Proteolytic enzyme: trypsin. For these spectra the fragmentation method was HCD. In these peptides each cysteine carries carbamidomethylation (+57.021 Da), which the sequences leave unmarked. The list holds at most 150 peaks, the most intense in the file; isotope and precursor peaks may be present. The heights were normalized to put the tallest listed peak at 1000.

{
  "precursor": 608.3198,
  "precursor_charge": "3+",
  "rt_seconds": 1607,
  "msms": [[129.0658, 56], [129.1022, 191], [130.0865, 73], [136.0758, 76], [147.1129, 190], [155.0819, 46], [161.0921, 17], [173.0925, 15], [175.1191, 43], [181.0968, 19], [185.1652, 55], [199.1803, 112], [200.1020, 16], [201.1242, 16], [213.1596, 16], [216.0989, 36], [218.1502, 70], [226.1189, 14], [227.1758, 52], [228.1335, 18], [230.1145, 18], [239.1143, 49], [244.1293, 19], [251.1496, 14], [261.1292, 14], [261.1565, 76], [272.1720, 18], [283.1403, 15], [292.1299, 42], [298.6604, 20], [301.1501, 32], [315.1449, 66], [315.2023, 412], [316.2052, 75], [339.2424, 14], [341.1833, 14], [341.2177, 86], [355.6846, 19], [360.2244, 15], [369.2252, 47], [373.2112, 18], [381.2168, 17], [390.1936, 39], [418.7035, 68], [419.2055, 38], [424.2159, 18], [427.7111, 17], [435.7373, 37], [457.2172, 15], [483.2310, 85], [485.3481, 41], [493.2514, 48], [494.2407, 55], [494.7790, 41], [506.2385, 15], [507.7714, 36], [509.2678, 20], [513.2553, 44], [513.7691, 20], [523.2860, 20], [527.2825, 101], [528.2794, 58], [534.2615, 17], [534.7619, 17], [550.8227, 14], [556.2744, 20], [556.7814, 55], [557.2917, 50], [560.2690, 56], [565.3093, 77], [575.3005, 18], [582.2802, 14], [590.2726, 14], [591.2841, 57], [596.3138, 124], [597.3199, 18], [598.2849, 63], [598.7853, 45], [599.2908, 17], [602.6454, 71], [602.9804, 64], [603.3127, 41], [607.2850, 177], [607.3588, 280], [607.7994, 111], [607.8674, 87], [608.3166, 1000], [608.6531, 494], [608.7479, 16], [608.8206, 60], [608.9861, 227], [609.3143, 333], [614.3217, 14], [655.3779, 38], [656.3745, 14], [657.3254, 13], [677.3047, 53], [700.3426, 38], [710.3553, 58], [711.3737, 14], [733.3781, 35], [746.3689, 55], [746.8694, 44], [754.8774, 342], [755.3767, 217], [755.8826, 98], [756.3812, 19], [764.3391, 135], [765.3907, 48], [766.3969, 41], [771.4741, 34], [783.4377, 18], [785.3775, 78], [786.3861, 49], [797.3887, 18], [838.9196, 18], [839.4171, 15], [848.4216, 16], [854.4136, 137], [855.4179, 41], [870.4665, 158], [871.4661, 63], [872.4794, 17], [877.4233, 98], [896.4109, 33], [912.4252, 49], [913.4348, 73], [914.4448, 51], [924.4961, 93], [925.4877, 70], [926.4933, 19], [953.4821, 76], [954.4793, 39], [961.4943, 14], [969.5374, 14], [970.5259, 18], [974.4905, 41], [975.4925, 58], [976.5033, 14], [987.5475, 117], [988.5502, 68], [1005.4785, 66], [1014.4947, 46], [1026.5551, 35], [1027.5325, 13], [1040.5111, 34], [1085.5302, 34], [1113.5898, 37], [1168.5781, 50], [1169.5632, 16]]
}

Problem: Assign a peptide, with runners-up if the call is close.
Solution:
1) (+43.01)-RDPALNSGVSQKPDPAK: secure, 99%

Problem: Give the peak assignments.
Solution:
- prec+++, 608.32
- prec+++ isotope, 608.65
- y3, 315.20
- b14++, 754.88
- prec+++ 2nd isotope, 608.99
- b14++ isotope, 755.38
- y1-H2O, 129.10
- y1, 147.11
- y8, 870.47
- b8, 854.41
- b5, 596.31
- y5, 527.28
- b14++ 2nd isotope, 755.88
- b4, 483.23
- b9, 953.48
- y3 isotope, 316.21
- y1-NH3, 130.09
- prec-NH3+++, 602.65
- y2, 218.15
- a9, 925.49
- b8-H2O++, 418.70
- b2, 315.14
- prec-NH3+++ isotope, 602.98
- y8 isotope, 871.47
- b6, 710.36
- b14-NH3++, 746.37
- b11, 1168.58
- y11++, 557.29
- b14-NH3++ isotope, 746.87
- b8 isotope, 855.42
- prec-NH3+++ 2nd isotope, 603.31
- b7-H2O++, 390.19
- b9 isotope, 954.48
- y6, 655.38
- b8-H2O++ isotope, 419.21
- y8++, 435.74
- y11, 1113.59
- internal SQ, 216.10
- y10, 1026.56
- b10, 1040.51
- b5++, 298.66
- y5-H2O, 509.27
- b6++, 355.68
- b14++ 3rd isotope, 756.38
- internal SGV, 244.13
- a9 isotope, 926.49
- b16++, 838.92
- internal LN, 228.13
- b7, 797.39
- b5 isotope, 597.32
- y7, 783.44
- b8++, 427.71
- y2-NH3, 201.12
- b16++ isotope, 839.42
- internal SGV-H2O, 226.12
- y9, 969.54
- y12++, 614.32
- internal KPD, 341.18

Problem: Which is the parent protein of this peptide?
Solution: DNA topoisomerase 2-alpha (TOP2A, P11388), residues 1443 to 1459.

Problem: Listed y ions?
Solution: y1, y2, y3, y5, y6, y7, y8, y9, y10, y11 and y12.